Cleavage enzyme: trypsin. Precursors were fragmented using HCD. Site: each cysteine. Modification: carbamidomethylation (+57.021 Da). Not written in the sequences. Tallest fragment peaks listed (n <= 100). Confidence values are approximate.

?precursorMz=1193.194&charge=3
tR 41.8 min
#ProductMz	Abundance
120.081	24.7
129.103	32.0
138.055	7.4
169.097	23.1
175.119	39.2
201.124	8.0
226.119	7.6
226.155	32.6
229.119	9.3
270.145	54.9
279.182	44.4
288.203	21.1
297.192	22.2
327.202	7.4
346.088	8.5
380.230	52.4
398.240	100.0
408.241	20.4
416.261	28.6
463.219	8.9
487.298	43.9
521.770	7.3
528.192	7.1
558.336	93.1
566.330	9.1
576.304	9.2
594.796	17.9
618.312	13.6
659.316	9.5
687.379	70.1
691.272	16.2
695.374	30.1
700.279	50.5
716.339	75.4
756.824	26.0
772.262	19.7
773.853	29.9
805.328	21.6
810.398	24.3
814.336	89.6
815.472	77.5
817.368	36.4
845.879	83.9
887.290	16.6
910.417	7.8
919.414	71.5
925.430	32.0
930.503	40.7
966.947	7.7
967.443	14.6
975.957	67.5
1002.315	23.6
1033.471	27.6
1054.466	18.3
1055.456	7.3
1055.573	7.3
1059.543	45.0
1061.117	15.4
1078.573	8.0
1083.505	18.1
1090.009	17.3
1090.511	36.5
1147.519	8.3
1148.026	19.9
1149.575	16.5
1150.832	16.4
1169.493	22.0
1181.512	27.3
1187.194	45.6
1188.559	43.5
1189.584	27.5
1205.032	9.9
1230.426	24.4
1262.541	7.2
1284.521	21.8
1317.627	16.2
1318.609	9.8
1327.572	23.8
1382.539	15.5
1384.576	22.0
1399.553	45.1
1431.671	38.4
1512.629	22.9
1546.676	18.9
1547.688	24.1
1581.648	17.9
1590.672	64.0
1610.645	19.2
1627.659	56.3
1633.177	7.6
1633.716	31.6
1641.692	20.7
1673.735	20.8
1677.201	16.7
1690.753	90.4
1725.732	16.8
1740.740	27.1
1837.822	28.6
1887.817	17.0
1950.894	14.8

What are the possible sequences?
KPATPAEDDEDDDIDLFGSDNEEEDKEAAQLR
Probability correct: 0.99
Runners-up: none

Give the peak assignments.
Imm-F = 120.081, internal PA = 169.097, y1 = 175.119, internal DI-CO = 201.124, b2 = 226.155, internal DI = 229.119, internal PAT = 270.145, b3-H2O = 279.182, y2 = 288.203, b3 = 297.192, internal DDD = 346.088, b4-H2O = 380.230, b4 = 398.240, y7^2 = 408.241, y3 = 416.261, b9^2 = 463.219, y4 = 487.298, internal PAEDD = 528.192, y5 = 558.336, b6 = 566.330, y10^2 = 594.796, y11^2 = 659.316, y6 = 687.379, b13-H2O^2 = 691.272, b7 = 695.374, b13^2 = 700.279, y12^2 = 716.339, b14^2 = 756.824, y13^2 = 773.853, b15-H2O^2 = 805.328, b8 = 810.398, b15^2 = 814.336, y7 = 815.472, y14^2 = 817.368, y15^2 = 845.879, y16-H2O^2 = 910.417, y16^2 = 919.414, b9 = 925.430, y8 = 930.503, y17-H2O^2 = 966.947, y17-NH3^2 = 967.443, y17^2 = 975.957, y18^2 = 1033.471, b10 = 1054.466, y9 = 1059.543, y19^2 = 1090.009, y19^2 iso1 = 1090.511, y20^2 = 1147.519, y20^2 iso1 = 1148.026, b11 = 1169.493, p-H2O^3 = 1187.194, y21^2 = 1205.032, y22^2 = 1262.541, b12 = 1284.521, y11 = 1317.627, y24^2 = 1384.576, b13 = 1399.553, y12 = 1431.671, b14 = 1512.629, b29^2 = 1581.648, y28^2 = 1590.672, b15-NH3 = 1610.645, b15 = 1627.659, y14 = 1633.716, y15-NH3 = 1673.735, y15 = 1690.753, b16 = 1740.740, y16 = 1837.822, b17 = 1887.817, y17 = 1950.894

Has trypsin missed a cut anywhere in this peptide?
Yes: after K26 (1 in all).